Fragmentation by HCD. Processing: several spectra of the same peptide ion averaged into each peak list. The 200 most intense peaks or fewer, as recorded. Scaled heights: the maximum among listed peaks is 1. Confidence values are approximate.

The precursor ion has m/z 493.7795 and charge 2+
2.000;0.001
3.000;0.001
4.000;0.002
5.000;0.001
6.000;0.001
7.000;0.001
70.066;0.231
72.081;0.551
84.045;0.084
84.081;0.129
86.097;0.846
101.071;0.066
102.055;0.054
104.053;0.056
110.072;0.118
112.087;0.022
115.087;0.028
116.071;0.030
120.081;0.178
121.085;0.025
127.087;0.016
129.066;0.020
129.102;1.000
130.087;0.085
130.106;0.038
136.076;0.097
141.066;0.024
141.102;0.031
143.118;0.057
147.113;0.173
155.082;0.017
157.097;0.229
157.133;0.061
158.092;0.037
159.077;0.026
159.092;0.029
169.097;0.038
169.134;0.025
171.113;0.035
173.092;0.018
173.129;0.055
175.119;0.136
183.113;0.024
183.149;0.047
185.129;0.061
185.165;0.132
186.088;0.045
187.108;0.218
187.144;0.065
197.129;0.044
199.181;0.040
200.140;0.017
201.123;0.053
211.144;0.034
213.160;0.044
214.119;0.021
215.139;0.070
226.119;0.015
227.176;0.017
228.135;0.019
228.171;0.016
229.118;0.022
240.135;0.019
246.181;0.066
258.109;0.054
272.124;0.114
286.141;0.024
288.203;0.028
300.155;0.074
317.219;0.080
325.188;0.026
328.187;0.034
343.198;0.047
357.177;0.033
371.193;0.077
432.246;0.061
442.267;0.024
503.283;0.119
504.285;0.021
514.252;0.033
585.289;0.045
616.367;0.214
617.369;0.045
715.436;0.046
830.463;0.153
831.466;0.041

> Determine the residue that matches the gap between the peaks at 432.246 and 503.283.
Gap: 71.037 | Match: alanine (A) | Residue mass: 71.037

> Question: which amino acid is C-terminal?
The residue is lysine (K).

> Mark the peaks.
- y1 +K, 147.113
- y2 +V, 246.181
- y3 +A, 317.219
- y4 +D, 432.246
- y5 +A, 503.283
- y6 +L, 616.367
- y7 +V, 715.436
- y8 +N(deam), 830.463
- b2 +GV, 157.097
- b3 +N(deam), 272.124
- b4 +V, 371.193
- y1-NH3, 130.087
- y2-H2O, 228.171
- a2, 129.102
- a4, 343.198
- internal AV-CO, 143.118
- internal LA-CO, 157.133
- internal AV, 171.113
- internal LA, 185.129
- internal VL-CO, 185.165
- internal VL, 213.160
- internal ADA, 258.109
- internal DAV, 286.141
- internal LAD, 300.155
- internal N(deam)VL, 328.187
- internal ADAV, 357.177
- Imm-V, 72.081
- Imm-K-NH3, 84.081
- Imm-L/I, 86.097
- a2 isotope, 130.106
- y5 isotope, 504.285
- y6 isotope, 617.369
- y8 isotope, 831.466

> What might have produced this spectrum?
{"GVN(deam)VLADAVK": 0.99}

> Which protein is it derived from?
Chaperonin GroEL (groEL, P0A6F5), residues 19 to 28.

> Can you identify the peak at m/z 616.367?
The annotation at m/z 616.367 is y6, which stands for the last 6 residues (LADAVK), charge 1+.

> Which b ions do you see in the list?
b2, b3 and b4.